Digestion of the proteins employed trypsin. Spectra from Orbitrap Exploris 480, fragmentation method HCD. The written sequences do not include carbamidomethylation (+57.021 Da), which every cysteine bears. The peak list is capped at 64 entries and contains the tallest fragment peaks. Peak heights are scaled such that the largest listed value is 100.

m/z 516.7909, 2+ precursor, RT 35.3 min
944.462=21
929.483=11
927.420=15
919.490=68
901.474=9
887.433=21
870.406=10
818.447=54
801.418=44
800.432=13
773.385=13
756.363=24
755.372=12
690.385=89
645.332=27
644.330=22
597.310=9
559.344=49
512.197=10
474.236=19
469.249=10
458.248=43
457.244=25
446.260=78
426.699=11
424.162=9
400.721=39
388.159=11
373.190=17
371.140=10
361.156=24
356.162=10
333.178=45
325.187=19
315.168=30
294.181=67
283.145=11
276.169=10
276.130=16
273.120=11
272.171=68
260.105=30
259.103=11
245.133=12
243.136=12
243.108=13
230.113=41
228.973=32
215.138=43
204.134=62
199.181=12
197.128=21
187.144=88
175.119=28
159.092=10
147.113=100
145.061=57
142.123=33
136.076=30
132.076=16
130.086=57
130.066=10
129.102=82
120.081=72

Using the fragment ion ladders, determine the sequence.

The precursor m/z of 516.7909 at charge 2+ translates to a neutral mass of 1031.567 Da.

y series from the C-terminal end, starting value H2O + H+ (19.018):
y1 147.113: +128.095 = K
y2 204.134: +57.021 = G
y3 333.178: +129.044 = E
y4 446.260: +113.082 = L/I
y5 559.344: +113.084 = L/I
y6 690.385: +131.041 = M
y7 818.447: +128.062 = Q
y8 919.490: +101.043 = T
The gap from the last y ion to the whole peptide (MH+) is 113.08, which corresponds to L/I

b ladder, starting at 1.007 for a proton, read from the N-terminus:
b2 215.138: +214.131 = a gap (could be L/I + T, in either order)
b4 474.236: +259.098 = a gap (could be C(+57.02) + V, or M + Q, in either order)

The match is the peptide ITQMILEGK. Its calculated mass is 1031.569 Da. These steps cannot tell L from I.

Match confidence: 0.99
Peaks accounted for: y1-H2O+ = 129.102; y1-NH3+ = 130.086; y1+ = 147.113; a2+ = 187.144; b2-H2O+ = 197.128; y2+ = 204.134; b2+ = 215.138; int. TQ = 230.113; int. MI = 245.133; int. QM = 260.105; y3-H2O+ = 315.168; b3-H2O+ = 325.187; y3+ = 333.178; int. TQM = 361.156; int. QMI = 373.190; y7-H2O++ = 400.721; y4+ = 446.260; b4+ = 474.236; y5+ = 559.344; y6+ = 690.385; y7-H2O+ = 800.432; y7-NH3+ = 801.418; y7+ = 818.447; y8-H2O+ = 901.474; y8+ = 919.490